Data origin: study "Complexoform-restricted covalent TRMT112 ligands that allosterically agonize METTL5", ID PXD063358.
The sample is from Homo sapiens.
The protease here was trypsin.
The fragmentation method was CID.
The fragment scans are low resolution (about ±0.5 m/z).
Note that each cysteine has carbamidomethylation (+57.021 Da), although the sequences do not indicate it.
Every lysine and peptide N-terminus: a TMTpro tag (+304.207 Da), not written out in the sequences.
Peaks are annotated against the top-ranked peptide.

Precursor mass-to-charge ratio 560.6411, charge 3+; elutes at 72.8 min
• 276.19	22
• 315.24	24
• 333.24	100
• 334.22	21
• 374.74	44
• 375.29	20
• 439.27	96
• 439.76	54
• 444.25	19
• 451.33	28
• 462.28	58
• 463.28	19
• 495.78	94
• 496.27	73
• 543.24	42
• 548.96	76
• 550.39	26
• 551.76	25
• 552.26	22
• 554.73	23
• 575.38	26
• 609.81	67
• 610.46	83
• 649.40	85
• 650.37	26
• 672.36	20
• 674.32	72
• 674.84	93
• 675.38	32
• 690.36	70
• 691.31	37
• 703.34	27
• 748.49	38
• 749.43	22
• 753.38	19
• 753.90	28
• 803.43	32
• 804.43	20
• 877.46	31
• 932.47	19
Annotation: 333.24 (y3), 439.27 (b6++), 495.78 (b7++), 674.84 (b10++), 649.40 (b4), 690.36 (y6), 609.81 (b9++), 462.28 (y4), 748.49 (b5), 691.31 (y6 isotope), 803.43 (y7), 877.46 (b6), 753.90 (b12++), 451.33 (a2), 703.34 (b11++), 575.38 (y5), 550.39 (b3), 650.37 (b4 isotope), 315.24 (y3-H2O), 554.73 (p-H2O+++), 276.19 (y2), 749.43 (b5 isotope), 804.43 (y7 isotope), 672.36 (y6-H2O), 463.28 (y4 isotope), 932.47 (y8), 444.25 (y4-H2O)
Interpretation: SSAVVELDLEGTR
Match confidence: 0.99
Modifications: only the fixed ones; Elemental formula: C65[13C]7H123N17[15N]2O26; Monoisotopic mass: 1678.9062 Da; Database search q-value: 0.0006; Protein match: La-related protein 7 (LARP7, Q4G0J3); Position in protein: 96-108; Observed mass: 1678.901 Da; Stretches of unproven order: S1-A3